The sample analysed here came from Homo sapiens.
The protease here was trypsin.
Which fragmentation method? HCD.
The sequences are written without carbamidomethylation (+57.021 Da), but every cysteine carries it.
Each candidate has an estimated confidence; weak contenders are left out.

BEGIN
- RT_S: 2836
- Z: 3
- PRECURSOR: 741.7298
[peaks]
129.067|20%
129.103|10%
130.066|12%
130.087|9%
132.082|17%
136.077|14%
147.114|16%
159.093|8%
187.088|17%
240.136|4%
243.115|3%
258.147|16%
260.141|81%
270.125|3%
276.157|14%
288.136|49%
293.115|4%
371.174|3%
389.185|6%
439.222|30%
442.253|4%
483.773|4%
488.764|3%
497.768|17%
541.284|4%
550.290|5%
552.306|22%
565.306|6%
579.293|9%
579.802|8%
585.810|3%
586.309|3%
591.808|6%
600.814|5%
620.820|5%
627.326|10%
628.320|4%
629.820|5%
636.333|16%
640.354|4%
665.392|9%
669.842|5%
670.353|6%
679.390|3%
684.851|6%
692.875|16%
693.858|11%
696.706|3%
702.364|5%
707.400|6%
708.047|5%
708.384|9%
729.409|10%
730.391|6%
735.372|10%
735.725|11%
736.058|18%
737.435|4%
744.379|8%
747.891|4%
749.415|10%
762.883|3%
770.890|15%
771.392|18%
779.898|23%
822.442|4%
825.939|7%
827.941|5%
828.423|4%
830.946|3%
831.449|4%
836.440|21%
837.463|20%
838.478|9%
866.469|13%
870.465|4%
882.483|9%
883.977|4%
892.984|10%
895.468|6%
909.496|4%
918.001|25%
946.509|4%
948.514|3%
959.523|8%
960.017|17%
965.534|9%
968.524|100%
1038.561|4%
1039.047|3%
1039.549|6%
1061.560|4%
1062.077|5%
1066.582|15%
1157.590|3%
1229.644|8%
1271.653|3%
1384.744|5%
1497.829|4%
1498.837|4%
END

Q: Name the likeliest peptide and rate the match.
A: TWTALRHQYTQTAILYEK (prob. 99%)

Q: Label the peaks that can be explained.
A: 968.524 -> y16++, 260.141 -> a2, 288.136 -> b2, 439.222 -> y3, 918.001 -> y15++, 779.898 -> b13++, 552.306 -> y4, 836.440 -> b14++, 736.058 -> prec-NH3+++, 771.392 -> b13-H2O++ M+1, 960.017 -> y16-NH3++, 497.768 -> b8++, 258.147 -> y2-H2O, 147.114 -> y1, 770.890 -> b13-H2O++, 1066.582 -> y9, 276.157 -> y2, 136.077 -> imm Y, 866.469 -> b7, 735.725 -> prec-H2O+++, 693.858 -> b11++, 729.409 -> b6, 129.103 -> y1-H2O, 735.372 -> b12-H2O++, 892.984 -> b15++, 130.087 -> y1-NH3, 665.392 -> y5, 708.384 -> y17+++ M+1, 882.483 -> y14++, 965.534 -> y8, 838.478 -> a7, 744.379 -> b12++, 959.523 -> y16-H2O++, 159.093 -> imm W, 1229.644 -> y10, 825.939 -> y13++, 670.353 -> y11-H2O++, 389.185 -> b3, 684.851 -> b11-H2O++, 620.820 -> b10-H2O++, 629.820 -> b10++, 708.047 -> y17+++, 1061.560 -> y17++, 293.115 -> int(YE), 747.891 -> y12++, 883.977 -> b15-H2O++, 488.764 -> b8-H2O++, 270.125 -> b2-H2O, 948.514 -> y8-NH3, 371.174 -> b3-H2O, 1157.590 -> b9